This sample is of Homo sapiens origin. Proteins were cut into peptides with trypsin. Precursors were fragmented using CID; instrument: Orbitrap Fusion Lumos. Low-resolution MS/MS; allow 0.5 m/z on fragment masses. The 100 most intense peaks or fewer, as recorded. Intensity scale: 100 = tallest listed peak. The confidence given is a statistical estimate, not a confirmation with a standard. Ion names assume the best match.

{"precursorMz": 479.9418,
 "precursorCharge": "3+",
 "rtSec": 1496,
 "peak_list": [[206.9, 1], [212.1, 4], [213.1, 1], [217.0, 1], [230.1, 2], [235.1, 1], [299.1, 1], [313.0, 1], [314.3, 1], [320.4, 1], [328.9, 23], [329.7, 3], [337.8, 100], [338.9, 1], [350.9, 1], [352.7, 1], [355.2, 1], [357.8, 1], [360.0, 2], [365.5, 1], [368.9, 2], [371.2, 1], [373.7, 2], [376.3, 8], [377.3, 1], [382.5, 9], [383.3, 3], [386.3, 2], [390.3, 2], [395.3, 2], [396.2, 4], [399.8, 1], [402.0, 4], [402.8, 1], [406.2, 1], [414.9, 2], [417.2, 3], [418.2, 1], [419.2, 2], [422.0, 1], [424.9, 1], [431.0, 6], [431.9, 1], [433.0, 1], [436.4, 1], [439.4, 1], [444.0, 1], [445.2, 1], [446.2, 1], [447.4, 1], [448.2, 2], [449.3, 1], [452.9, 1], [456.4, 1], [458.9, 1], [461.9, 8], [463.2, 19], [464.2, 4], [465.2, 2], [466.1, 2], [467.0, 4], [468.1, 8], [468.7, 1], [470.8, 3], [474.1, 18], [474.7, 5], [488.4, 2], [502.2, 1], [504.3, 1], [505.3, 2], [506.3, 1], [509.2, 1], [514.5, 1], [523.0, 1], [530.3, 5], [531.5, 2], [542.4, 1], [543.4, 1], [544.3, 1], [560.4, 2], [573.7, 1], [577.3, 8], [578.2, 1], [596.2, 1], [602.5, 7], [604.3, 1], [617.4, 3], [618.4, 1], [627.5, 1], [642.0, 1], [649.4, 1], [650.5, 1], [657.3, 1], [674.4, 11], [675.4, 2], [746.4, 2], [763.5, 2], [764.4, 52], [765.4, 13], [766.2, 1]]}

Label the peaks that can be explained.
y1 +K[TMT6plex]: 376.3
y2 +S: 463.2
y3 +N: 577.3
y4 +P: 674.4
y4^2+: 337.8
y7^2+ +GK[TMT6plex]D: 602.5
b5: 764.4
b5^2+: 382.5
b7^2+ +PN: 488.4
y4-18^2+: 328.9
precursor-18^3+: 474.1
y1 iso1: 377.3
y2 iso1: 464.2
y3 iso1: 578.2
y4 iso1: 675.4
b5 iso1: 765.4

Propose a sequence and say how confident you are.
* FSGK[TMT6plex]DPNSK[TMT6plex] [0.99]

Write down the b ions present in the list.
b5 and b7.

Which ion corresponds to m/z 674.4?
m/z 674.4 is labelled y4, which refers to the last 4 residues (PNSK), charge 1+.